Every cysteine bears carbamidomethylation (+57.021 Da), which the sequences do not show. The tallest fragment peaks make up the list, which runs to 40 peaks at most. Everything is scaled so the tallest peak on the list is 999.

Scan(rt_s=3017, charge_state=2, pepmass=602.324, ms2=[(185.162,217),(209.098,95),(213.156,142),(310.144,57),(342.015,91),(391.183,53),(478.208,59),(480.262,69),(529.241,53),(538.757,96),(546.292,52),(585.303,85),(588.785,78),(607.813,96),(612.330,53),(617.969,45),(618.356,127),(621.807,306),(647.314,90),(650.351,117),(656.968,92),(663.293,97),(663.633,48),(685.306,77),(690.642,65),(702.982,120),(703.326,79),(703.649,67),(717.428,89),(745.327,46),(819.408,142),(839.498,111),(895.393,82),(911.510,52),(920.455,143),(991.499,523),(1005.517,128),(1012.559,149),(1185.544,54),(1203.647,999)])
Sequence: IVASLDITDEK
Estimated probability: 90%
Chemical formula: C52H90N12O20
Monoisotopic mass: 1202.6394 Da
Explained intensity: 42%
Annotation: y3 at 391.183, y8 at 920.455, y9 at 991.499, b2 at 213.156, y6-17 at 703.326, a2 at 185.162, precursor at 1203.647

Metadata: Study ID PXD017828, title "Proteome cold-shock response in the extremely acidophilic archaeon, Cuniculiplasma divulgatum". The sample was prepared from Cuniculiplasma divulgatum. The sample: strain: S5 (JCM 30642T); material: cells; medium: modified DSMZ medium 88. Cleavage enzyme: trypsin.